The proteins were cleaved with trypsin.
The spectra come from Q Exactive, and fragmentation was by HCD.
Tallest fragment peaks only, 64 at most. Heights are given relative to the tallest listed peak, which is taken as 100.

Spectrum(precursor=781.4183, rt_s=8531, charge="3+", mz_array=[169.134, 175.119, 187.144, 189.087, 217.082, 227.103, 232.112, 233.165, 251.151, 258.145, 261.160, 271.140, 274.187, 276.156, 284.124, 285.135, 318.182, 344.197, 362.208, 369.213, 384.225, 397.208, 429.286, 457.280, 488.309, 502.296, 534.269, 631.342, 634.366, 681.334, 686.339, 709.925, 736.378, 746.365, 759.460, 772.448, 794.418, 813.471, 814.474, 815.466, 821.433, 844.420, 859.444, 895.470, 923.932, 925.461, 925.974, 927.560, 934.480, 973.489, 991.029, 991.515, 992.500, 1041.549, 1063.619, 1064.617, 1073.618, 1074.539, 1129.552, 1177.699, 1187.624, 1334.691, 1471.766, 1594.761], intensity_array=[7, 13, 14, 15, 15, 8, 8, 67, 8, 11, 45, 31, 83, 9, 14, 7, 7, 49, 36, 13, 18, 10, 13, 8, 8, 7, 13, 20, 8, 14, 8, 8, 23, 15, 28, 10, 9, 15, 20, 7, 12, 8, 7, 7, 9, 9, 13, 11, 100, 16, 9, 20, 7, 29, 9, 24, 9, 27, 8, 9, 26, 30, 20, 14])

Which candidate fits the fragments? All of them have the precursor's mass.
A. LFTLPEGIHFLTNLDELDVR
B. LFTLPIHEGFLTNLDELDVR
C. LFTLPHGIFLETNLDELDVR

A fits best. Ion types: b and y; matched: 18 for A, 15 for B and 13 for C.

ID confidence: almost certain
Peak identities:
175.119,y_1
227.103,internal PE
233.165,a_2
251.151,internal IH
261.160,b_2
274.187,y_2
284.124,internal PEG
285.135,internal HF
344.197,b_3-H2O
362.208,b_3
397.208,internal LPEG
457.280,b_4-H2O
502.296,y_4
534.269,internal PEGIH
631.342,y_5
681.334,internal PEGIHF
736.378,y_12^2
746.365,y_6
821.433,y_14^2
859.444,y_7
925.974,y_16-NH3^2
934.480,y_16^2
973.489,y_8
991.029,y_17^2
1041.549,y_18^2
1074.539,y_9
1187.624,y_10
1334.691,y_11
1471.766,y_12